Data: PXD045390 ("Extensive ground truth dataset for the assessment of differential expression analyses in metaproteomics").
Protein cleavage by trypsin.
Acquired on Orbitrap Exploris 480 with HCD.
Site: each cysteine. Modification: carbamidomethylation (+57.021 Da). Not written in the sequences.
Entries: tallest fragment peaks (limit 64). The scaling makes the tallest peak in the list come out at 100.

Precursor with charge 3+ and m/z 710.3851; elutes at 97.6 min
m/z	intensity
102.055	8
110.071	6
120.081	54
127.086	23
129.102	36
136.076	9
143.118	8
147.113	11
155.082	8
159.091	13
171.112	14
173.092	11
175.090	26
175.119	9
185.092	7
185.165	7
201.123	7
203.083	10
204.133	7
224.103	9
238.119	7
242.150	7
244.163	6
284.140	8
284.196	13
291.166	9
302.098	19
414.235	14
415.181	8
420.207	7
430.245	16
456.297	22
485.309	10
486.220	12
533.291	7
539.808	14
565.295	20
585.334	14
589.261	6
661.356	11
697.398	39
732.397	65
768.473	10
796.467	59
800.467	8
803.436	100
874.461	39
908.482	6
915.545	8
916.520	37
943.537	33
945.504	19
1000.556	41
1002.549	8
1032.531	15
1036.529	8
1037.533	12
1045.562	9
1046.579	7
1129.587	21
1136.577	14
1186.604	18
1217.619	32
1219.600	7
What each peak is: y1 +K at 147.113; y3 +GS at 291.166; y4 +E at 420.207; y5 +L at 533.291; y6 +Q at 661.356; y9 +AAA at 874.461; y10 +A at 945.504; y11 +S at 1032.531; y12 +P at 1129.587; y12^2 at 565.295; y13 +G at 1186.604; b7 at 697.398; b8 +V at 796.467; b9 +F at 943.537; b10 +G at 1000.556; y1-18 at 129.102; b2-17^2 at 127.086; a8 at 768.473; a9 at 915.545; int GL-28 at 143.118; int GP at 155.082; int GL at 171.112; int PS at 185.092; int QL at 242.150; int LAV at 284.196; imm. E at 102.055; imm. F at 120.081
Peptide call: LRADGLAVFGPSAAAAQLEGSK
Confidence: 99%
Modified residues: none
Molecular formula: C93H153N27O30
Calculated mass: 2128.1277 Da
Precursor neutral mass: 2128.133 Da